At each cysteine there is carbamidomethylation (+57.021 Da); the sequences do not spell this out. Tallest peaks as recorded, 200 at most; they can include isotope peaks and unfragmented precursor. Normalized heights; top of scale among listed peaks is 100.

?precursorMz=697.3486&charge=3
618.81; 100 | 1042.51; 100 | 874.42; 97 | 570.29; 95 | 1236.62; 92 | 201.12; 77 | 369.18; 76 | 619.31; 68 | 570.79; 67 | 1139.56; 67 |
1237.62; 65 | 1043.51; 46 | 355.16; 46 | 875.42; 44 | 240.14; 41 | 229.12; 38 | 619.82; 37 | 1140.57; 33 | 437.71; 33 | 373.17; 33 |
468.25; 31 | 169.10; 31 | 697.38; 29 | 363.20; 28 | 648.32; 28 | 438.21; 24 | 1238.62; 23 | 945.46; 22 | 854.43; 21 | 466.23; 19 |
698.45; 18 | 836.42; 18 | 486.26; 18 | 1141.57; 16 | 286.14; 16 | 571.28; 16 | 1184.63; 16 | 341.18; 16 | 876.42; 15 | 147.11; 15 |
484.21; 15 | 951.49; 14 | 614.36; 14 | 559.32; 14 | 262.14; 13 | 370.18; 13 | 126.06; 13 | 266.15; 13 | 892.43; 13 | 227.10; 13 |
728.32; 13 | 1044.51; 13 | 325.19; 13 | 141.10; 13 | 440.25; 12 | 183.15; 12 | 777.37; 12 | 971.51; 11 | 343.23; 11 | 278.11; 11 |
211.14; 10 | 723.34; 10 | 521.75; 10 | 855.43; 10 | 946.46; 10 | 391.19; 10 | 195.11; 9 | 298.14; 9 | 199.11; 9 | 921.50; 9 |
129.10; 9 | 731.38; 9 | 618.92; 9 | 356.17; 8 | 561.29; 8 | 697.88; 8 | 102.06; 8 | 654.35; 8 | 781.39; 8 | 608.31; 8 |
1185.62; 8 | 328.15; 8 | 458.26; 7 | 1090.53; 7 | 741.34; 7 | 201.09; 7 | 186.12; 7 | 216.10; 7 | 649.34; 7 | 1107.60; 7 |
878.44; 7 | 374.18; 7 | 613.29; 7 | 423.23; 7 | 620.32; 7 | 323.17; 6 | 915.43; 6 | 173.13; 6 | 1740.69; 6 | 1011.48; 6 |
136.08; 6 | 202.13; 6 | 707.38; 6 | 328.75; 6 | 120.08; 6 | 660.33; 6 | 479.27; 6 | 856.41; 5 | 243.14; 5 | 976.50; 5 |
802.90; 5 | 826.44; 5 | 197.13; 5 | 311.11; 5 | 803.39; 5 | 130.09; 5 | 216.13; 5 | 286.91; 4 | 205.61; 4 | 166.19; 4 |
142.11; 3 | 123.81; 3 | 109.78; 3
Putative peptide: DLGSLPAAEPPPAPESGLEDK
How sure: 0.99
Modified residues: none
Formula: C91H144N22O34
Calculated mass: 2089.0215 Da
Mass error: +1.2 ppm
Explained intensity: 80%
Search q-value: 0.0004
Species: Homo sapiens
Identified fragments: immonium E (102.06), y1-H2O (129.10), y1-NH3 (130.09), int. PA-CO (141.10), int. PA-CO+i (142.11), y1 (147.11), int. PA (169.10), int. LP-CO (183.15), int. PP (195.11), int. EP-CO (199.11), int. AE (201.09), a2 (201.12), a2+i (202.13), int. LP (211.14), int. EP (227.10), b2 (229.12), int. PAA (240.14), int. LE (243.14), y2 (262.14), int. PPA (266.15), b3 (286.14), int. AEP (298.14), b4-H2O (355.16), b4-H2O+i (356.17), int. PPPA (363.20), int. PAAE (369.18), int. PAAE+i (370.18), b4 (373.17), b4+i (374.18), y8^2 (437.71), y8^2+i (438.21), int. PAAEP (466.23), b5-H2O (468.25), b5 (486.26), y5 (561.29), y11^2 (570.29), y11^2+i (570.79), y11^2+2i (571.28), int. PESGLE (613.29), y12^2 (618.81), y12^2+i (619.31), y12^2+2i (619.82), y12^2+3i (620.32), y6 (648.32), b7 (654.35), b8-H2O (707.38), y7 (777.37), y16^2 (802.90), a9 (826.44), b9-H2O (836.42), b9 (854.43), b9+i (855.43), y8-H2O (856.41), y8 (874.42), y8+i (875.42), y8+2i (876.42), y9 (945.46), y9+i (946.46), b10 (951.49), y10 (1042.51), y10+i (1043.51), y10+2i (1044.51), y11 (1139.56), y11+i (1140.57), y11+2i (1141.57), y12 (1236.62), y12+i (1237.62), y12+2i (1238.62)

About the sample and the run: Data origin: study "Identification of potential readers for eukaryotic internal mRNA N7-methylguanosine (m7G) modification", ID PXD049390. Organism(s): Homo sapiens. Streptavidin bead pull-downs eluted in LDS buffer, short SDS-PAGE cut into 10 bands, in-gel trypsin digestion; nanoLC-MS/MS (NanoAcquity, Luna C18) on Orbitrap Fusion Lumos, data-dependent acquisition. Conditions of this sample: strain: HepG2; material: cell lysate; extract: biotinylated RNA probe streptavidin pull-down; fraction: gel band 03. Digestion was done with trypsin. Mass spectrometer: Orbitrap Fusion Lumos.